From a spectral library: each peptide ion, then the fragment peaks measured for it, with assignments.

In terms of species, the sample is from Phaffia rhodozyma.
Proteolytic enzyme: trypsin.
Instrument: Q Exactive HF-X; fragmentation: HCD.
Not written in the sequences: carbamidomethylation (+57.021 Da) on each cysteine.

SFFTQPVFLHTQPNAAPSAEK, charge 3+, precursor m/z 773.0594
110.072	6	immonium H
119.082	5	?
120.081	63	immonium F
129.102	7	y1-18
130.086	4	y1-17
136.076	11	?
147.113	8	y1
162.091	4	?
169.133	7	int. PV-28
176.107	4	?
195.076	4	?
197.128	11	int. PV
207.113	100	a2
212.103	5	int. PN
221.128	11	int. FT-28
230.113	15	int. TQ
231.113	14	int. FT-18
235.108	79	b2
249.123	18	int. FT
258.145	6	y2-18
276.155	6	y2
337.154	7	?
344.196	18	int. PVF
347.192	6	y3
359.171	11	int. FTQ-18
377.182	8	int. FTQ
382.176	21	b3
385.171	9	int. PSAE
429.285	5	?
434.224	4	y4
442.727	5	y9^2
457.281	7	int. PVFL
465.213	12	b4-18
482.238	4	?
483.222	12	b4
531.277	62	y5
566.343	5	?
593.271	6	b5-18
594.338	11	int. PVFLH
602.315	10	y6
616.803	5	y12-18^2
625.810	11	y12^2
673.350	6	y7
677.379	6	?
682.351	5	y13^2
755.885	11	y14^2
805.430	7	?
823.444	15	?
844.940	15	y16-18^2
845.440	16	y16-17^2
853.946	79	y16^2
884.447	42	y9
908.970	8	y17-18^2
909.465	25	y17-17^2
968.500	9	y18^2
995.480	6	y10-17
1012.503	6	y10
1033.530	4	y19-17^2
1042.035	6	y19^2
1113.553	20	y11
1176.616	13	?
1250.613	21	y12
1287.652	4	b11-18
1363.696	4	y13
Match confidence: 99%